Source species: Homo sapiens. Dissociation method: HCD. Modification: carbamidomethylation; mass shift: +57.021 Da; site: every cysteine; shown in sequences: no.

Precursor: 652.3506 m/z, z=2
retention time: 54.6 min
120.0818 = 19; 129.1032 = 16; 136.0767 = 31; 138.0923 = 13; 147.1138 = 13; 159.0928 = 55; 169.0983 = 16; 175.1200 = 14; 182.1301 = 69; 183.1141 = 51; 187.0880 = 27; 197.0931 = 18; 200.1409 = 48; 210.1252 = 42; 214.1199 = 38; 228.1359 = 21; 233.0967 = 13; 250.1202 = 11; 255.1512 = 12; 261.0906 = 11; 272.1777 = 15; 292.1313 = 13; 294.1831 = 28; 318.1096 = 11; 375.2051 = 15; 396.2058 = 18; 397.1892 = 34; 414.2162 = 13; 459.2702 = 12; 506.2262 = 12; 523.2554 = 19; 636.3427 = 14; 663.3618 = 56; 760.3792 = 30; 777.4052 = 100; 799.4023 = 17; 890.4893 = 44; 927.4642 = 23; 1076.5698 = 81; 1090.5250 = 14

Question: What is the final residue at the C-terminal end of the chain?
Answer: R, arginine.

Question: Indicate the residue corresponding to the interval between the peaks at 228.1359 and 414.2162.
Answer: The residue matching the gap of 186.0803 is tryptophan (W), residue mass 186.0793.

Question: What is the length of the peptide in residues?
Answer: 11 amino acid residues.

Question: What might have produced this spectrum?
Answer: QVWINGFNLGR (0.99)

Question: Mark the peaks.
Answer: 120.0818 -> immonium F, 159.0928 -> immonium W, 175.1200 -> y1, 200.1409 -> a2, 210.1252 -> b2-H2O, 228.1359 -> b2, 375.2051 -> internal FNL, 396.2058 -> b3-H2O, 397.1892 -> b3-NH3, 414.2162 -> b3, 459.2702 -> y4, 663.3618 -> y6, 760.3792 -> y7-NH3, 777.4052 -> y7, 890.4893 -> y8, 1076.5698 -> y9